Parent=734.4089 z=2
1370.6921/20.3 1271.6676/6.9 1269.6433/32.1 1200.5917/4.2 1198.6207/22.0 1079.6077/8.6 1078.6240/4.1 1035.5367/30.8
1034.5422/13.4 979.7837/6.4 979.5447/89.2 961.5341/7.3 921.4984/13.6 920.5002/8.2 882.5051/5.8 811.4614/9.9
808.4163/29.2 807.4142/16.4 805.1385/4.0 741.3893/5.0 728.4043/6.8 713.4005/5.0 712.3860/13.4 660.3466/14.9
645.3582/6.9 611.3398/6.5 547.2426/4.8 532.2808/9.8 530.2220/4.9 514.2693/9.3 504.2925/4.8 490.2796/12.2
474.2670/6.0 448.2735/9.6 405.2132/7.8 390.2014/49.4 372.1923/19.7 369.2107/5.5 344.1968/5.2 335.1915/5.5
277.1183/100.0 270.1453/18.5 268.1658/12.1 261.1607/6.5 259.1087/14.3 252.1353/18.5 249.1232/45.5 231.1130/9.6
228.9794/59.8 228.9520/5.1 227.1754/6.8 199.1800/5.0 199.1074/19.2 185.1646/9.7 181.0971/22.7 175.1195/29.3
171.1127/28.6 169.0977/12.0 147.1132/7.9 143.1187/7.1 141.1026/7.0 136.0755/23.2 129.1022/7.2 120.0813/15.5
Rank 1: EFLVPAVTYLTSK
Probability correct: 99%
Alternatives: none close
Mods: none; Formula: C70H110N14O20; Calculated monoisotopic mass: 1466.8021 Da; Stretches of unproven order: E1-F2, T11-S12
Explained peaks: 147.1132 [y1] | 335.1915 [y3] | 448.2735 [y4] | 611.3398 [y5] | 712.3860 [y6] | 811.4614 [y7] | 882.5051 [y8] | 979.5447 [y9] | 490.2796 [y9++] | 1078.6240 [y10] | 277.1183 [b2] | 390.2014 [b3] | 129.1022 [y1-H2O] | 961.5341 [y9-H2O] | 259.1087 [b2-H2O] | 372.1923 [b3-H2O] | 249.1232 [a2] | 141.1026 [internal-PA-CO] | 143.1187 [internal-AV-CO] | 169.0977 [internal-PA] | 171.1127 [internal-AV] | 261.1607 [internal-FL] | 268.1658 [internal-VPA] | 369.2107 [internal-PAVT] | 645.3582 [internal-PAVTYL] | 120.0813 [imm. F] | 136.0755 [imm. Y]

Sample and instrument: The proteins were cleaved with trypsin. MS instrument: Orbitrap Exploris 480 | fragmentation: HCD.